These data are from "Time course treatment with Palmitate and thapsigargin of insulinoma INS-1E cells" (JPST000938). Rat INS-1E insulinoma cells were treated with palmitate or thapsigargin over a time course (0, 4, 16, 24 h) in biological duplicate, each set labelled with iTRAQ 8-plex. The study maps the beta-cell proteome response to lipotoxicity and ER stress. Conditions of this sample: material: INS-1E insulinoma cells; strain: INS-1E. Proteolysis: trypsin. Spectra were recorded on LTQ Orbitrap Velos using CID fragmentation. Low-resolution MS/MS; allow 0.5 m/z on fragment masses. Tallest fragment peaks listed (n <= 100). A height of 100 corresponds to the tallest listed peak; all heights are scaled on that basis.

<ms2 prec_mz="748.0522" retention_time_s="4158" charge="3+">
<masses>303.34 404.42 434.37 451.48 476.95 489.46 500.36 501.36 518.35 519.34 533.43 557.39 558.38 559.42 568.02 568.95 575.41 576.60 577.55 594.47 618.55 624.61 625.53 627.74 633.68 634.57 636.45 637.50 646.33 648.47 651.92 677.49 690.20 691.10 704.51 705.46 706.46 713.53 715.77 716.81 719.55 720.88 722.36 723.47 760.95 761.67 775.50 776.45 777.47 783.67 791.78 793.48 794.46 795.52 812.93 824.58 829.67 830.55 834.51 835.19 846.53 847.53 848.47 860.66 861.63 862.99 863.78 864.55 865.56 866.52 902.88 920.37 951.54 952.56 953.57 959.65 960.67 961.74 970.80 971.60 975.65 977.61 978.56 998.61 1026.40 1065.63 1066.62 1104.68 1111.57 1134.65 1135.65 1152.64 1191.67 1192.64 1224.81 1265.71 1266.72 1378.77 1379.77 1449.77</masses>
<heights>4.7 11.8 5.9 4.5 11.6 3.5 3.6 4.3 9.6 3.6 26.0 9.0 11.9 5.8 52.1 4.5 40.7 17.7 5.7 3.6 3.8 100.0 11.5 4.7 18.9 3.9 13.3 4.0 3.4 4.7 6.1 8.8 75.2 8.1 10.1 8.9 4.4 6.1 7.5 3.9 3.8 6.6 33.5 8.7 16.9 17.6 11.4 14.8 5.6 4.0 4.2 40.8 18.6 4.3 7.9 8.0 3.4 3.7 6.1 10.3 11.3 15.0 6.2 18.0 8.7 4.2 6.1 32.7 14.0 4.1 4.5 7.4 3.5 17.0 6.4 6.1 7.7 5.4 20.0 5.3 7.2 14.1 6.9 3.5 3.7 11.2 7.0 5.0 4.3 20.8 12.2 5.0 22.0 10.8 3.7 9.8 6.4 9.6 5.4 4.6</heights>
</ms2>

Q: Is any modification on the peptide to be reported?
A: Yes. To be listed: an iTRAQ 8-plex tag on the N-terminus and oxidation on M12.

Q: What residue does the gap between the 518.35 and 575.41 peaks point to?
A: Subtraction gives 57.06, which matches the residue mass of glycine (G) (57.02).

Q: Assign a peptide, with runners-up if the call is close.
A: [iTRAQ8plex]-EDQFQLSLLAAM[Oxidation]GNTQR 99%

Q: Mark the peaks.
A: 303.34 = y2 | 404.42 = y3 | 434.37 = b1 | 476.95 = b5²⁺ | 489.46 = y9²⁺ | 500.36 = y4-H2O | 501.36 = y4-NH3 | 518.35 = y4 | 519.34 = y4 isotope | 533.43 = b6²⁺ | 557.39 = y5-H2O | 558.38 = y5-NH3 | 559.42 = y5-NH3 isotope | 575.41 = y5 | 576.60 = y5 isotope | 624.61 = b8-H2O²⁺ | 633.68 = b8²⁺ | 677.49 = b3 | 690.20 = b9²⁺ | 704.51 = y6-H2O | 722.36 = y6 | 723.47 = y6 isotope | 760.95 = b11²⁺ | 775.50 = y7-H2O | 776.45 = y7-NH3 | 777.47 = y7-NH3 isotope | 783.67 = y14²⁺ | 793.48 = y7 | 794.46 = y7 isotope | 824.58 = b4 | 834.51 = b12²⁺ | 846.53 = y8-H2O | 847.53 = y15²⁺ | 864.55 = y8 | 865.56 = y8 isotope | 952.56 = b5 | 953.57 = b5 isotope | 970.80 = b15²⁺ | 977.61 = y9 | 978.56 = y9 isotope | 1065.63 = b6 | 1066.62 = b6 isotope | 1134.65 = b7-H2O | 1152.64 = b7 | 1265.71 = b8 | 1266.72 = b8 isotope | 1378.77 = b9 | 1379.77 = b9 isotope

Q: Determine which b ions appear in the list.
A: b1, b3, b4, b5, b6, b7, b8, b9, b11, b12 and b15.

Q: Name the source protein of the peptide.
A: Coatomer subunit beta (Copb1, P23514, Rattus norvegicus), residues 686 to 702.